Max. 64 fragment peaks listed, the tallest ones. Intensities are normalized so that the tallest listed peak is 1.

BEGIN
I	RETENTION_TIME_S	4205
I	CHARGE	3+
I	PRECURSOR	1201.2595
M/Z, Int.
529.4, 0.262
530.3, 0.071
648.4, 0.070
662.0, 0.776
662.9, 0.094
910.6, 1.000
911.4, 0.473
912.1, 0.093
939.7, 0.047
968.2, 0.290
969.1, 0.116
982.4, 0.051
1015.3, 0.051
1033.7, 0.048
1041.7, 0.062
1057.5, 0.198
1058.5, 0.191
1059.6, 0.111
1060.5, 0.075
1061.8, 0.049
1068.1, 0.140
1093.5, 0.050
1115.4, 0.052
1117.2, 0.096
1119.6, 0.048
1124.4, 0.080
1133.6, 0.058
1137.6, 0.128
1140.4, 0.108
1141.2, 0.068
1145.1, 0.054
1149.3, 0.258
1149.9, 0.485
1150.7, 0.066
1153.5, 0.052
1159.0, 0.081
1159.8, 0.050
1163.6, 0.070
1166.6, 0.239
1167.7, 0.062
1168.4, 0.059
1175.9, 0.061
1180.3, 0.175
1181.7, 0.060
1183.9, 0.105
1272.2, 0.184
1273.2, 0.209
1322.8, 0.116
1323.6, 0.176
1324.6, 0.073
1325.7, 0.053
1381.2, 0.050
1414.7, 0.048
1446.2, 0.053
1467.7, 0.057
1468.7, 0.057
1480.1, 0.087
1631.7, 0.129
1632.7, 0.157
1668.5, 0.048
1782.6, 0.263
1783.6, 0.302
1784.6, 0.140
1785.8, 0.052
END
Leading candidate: LDSPPSFDSIYTGSSLDPPSSEPPAPPSQPPLPPK
Probability: 0.60
Also possible: other (confidence 0.40)
Measured neutral mass: 3600.757 Da
Fragment annotation:
* 910.6 = y18++
* 662.0 = y13++
* 1783.6 = b17 iso1
* 968.2 = y19++
* 1782.6 = b17
* 529.4 = y10++
* 1273.2 = b25++
* 1057.5 = y10
* 1272.2 = y25++
* 1323.6 = b12
* 1180.3 = b23-H2O++
* 1068.1 = y21++
* 1631.7 = b32++
* 1322.8 = y13
* 1140.4 = y23++ or b22++
* 1324.6 = b12 iso1
* 648.4 = y6
* 1181.7 = y24-H2O++
* 1468.7 = b29-H2O++
* 1467.7 = b14

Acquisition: The enzyme used for digestion was trypsin. Peptides were fragmented with CID. The fragment scans are low resolution (about ±0.5 m/z).